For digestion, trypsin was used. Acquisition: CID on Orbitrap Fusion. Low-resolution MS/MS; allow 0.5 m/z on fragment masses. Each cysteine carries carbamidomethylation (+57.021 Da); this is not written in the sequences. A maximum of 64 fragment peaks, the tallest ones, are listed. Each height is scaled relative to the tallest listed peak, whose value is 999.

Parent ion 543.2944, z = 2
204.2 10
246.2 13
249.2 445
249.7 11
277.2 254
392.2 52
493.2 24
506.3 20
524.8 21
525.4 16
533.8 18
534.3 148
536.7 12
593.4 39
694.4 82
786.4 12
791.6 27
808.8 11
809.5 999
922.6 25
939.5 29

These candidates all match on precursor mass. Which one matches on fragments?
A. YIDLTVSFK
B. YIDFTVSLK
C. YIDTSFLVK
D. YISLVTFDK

Selected: C, YIDTSFLVK.

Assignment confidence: 99%
Annotated peaks:
246.2: y2 +VK
593.4: y5 +SFL
694.4: y6 +T
809.5: y7 +D
922.6: y8 +I
277.2: b2 +YI
392.2: b3 +D
493.2: b4 +T
939.5: b8
791.6: y7-H2O
249.2: a2
534.3: parent-H2O²⁺